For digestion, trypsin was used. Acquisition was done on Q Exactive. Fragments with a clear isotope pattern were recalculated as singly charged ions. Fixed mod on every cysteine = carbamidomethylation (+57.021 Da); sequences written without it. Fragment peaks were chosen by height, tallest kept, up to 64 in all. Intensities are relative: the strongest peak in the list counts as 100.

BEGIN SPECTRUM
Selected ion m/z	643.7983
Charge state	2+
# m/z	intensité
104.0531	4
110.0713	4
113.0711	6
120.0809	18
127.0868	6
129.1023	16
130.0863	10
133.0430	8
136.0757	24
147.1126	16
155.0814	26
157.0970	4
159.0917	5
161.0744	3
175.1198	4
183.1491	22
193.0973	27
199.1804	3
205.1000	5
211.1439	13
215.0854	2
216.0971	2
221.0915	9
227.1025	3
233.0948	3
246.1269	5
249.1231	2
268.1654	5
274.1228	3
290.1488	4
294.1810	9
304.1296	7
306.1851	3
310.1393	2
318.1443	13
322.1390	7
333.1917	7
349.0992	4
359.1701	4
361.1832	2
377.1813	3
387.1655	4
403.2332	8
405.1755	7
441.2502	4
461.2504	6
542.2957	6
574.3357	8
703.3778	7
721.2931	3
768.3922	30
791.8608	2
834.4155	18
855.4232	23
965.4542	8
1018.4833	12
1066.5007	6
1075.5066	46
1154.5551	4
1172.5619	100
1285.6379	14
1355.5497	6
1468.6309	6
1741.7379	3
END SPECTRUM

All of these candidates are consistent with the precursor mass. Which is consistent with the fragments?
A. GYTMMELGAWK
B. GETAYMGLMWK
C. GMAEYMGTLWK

Answer: A (GYTMMELGAWK). Matching b and y ions: 10 for A, 2 for B and 2 for C.

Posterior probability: 0.99
Ion assignments:
a2 193.0973
imm. Y 136.0757
y7 834.4155
y1 147.1126
y1-H2O 129.1023
y1-NH3 130.0863
b2 221.0915
y8 965.4542
y5 574.3357
b3 322.1390
y6 703.3778
y2 333.1917
b3-H2O 304.1296
y9 1066.5007
y4 461.2504
imm. W 159.0917
imm. M 104.0531